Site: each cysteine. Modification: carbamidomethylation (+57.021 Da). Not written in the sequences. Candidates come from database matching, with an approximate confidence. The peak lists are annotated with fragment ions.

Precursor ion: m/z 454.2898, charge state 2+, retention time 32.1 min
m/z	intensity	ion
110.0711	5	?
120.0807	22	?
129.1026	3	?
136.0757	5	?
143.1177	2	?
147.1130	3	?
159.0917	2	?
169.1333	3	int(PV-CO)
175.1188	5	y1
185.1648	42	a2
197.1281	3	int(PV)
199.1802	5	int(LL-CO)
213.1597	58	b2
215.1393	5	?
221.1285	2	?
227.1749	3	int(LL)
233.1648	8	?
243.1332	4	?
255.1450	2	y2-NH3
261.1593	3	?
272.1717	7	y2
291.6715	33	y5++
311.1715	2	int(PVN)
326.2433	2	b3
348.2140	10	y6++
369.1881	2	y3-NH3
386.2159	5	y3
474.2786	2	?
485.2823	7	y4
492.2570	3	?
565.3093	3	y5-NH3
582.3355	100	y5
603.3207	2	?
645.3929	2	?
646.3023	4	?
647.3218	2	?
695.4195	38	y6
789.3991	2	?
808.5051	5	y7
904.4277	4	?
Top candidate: VLLPVNPR
Probability: 99%
Modified residues: none; Elemental formula: C42H74N12O10; Monoisotopic mass: 906.5651 Da; Precursor mass error: -0.0 ppm; Share of listed intensity explained: 80%; Backbone bonds with an ion: 7 of 7; Measured neutral mass: 906.565 Da; Order not shown by the fragments: none

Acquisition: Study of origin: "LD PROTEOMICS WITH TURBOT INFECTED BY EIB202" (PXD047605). The sample was prepared from Scophthalmus maximus. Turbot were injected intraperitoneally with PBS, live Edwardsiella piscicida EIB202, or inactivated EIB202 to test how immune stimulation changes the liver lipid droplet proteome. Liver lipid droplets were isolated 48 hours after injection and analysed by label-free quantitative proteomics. The proteins underwent trypsin digestion. Setup: Q Exactive HF, HCD.